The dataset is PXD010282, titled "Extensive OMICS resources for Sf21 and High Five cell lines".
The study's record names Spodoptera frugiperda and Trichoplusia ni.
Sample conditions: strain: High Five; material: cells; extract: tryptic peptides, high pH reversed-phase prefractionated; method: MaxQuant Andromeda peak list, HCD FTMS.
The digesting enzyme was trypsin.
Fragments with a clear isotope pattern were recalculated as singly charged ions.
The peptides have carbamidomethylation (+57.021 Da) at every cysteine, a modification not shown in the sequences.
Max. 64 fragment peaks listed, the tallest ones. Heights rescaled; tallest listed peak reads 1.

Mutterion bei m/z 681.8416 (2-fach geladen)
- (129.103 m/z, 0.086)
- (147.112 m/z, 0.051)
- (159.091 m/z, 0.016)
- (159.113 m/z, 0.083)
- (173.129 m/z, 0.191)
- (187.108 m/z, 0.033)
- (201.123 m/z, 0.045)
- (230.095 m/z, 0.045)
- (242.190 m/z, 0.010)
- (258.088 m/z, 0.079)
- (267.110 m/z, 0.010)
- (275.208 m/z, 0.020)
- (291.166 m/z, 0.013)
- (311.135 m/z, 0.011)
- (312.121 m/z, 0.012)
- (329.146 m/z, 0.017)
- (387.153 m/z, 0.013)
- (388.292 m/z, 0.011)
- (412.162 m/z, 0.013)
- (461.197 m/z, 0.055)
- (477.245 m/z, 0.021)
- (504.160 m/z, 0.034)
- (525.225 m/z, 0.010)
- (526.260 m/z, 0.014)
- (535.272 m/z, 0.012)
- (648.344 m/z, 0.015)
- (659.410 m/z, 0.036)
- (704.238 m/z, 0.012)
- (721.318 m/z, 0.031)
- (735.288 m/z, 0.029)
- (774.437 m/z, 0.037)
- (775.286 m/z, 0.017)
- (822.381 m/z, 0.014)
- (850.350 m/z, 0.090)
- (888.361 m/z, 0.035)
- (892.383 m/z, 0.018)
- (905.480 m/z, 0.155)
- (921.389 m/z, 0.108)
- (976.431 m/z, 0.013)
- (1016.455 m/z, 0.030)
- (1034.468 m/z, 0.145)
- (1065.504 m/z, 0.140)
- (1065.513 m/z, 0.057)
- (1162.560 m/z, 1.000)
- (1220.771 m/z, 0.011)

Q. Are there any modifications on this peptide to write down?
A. No modification to report.

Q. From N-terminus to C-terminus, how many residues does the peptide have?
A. 12 residues.

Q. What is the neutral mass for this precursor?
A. A neutral mass of 1361.669 Da follows from (m/z − 1.00728) × 2.

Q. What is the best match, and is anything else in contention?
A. TVPCMDAEALKK (very high, 99%)

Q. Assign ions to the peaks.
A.
129.103,y1-H2O
147.112,y1
173.129,a2
201.123,b2
275.208,y2
387.153,DAEA internal
388.292,y3
504.160,PCMD internal
659.410,y6
704.238,PCMDAE internal
774.437,y7
905.480,y8
1065.504,y9
1162.560,y10

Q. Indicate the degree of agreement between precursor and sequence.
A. Against the calculated m/z of 681.8414, the error is +0.2 ppm.

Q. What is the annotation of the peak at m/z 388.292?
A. The m/z 388.292 peak is y3, meaning the last 3 residues (LKK), charge 1+.